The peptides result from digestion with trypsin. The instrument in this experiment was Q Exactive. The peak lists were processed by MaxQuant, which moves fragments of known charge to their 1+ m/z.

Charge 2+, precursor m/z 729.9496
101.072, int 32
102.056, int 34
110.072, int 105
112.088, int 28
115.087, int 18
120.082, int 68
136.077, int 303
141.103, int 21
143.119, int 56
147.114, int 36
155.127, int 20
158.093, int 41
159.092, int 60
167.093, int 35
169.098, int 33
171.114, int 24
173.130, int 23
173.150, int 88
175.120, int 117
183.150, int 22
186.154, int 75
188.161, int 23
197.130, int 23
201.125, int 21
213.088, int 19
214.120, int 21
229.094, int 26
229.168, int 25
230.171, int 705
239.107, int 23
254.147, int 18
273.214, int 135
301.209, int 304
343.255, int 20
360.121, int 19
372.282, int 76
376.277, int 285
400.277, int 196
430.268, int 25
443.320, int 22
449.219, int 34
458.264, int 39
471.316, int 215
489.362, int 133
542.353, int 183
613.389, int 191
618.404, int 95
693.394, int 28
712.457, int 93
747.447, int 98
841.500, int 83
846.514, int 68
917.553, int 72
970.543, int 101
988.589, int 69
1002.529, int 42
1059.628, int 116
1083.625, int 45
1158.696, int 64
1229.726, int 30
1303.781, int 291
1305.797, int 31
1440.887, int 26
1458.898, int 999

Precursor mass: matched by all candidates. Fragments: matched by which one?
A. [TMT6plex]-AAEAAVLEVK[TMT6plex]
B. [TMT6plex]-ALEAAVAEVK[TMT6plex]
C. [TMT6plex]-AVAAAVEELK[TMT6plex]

C = [TMT6plex]-AVAAAVEELK[TMT6plex]. Ion types: b and y; matched: 4 for A, 4 for B and 18 for C.

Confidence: 99%
Peak annotations:
102.056  imm(E)
143.119  int VA-CO
171.114  int VA
214.120  int AAA
230.171  intact tag
273.214  a(1)
301.209  b(1)
372.282  a(2)
376.277  y(1)
400.277  b(2)
443.320  a(3)
471.316  b(3)
489.362  y(2)
542.353  b(4)
613.389  b(5)
618.404  y(3)
712.457  b(6)
747.447  y(4)
841.500  b(7)
846.514  y(5)
917.553  y(6)
970.543  b(8)
988.589  y(7)
1059.628  y(8)
1083.625  b(9)
1158.696  y(9)
1458.898  p